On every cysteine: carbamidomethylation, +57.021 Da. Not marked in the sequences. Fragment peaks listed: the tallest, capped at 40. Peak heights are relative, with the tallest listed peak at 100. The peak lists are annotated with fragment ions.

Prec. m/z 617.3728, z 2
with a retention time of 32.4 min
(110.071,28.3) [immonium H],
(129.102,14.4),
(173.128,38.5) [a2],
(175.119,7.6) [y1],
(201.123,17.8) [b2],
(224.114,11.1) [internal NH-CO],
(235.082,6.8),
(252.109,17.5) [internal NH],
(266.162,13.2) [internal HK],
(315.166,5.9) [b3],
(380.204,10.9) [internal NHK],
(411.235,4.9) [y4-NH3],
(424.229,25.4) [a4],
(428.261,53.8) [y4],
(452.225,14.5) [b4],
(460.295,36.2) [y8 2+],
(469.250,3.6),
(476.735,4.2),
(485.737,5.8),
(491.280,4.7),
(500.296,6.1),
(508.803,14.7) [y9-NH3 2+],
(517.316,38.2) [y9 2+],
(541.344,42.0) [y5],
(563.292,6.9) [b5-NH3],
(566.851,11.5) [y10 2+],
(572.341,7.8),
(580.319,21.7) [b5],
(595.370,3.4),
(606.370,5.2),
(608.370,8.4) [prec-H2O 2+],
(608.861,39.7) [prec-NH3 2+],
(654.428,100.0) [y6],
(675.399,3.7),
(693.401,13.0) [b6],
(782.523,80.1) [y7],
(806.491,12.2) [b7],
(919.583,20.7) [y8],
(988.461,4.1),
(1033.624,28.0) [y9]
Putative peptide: TVNHKLLPVGR
Match confidence: 0.99
Molecular formula: C55H96N18O14
Intensity explained: 91%
Bond coverage: 8 of 10
Source protein: Complement C3 (C3, P01024)
Measured neutral mass: 1232.731 Da
Order taken from the database: P8-G10

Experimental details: The specimen is from Homo sapiens. Fragmentation = HCD.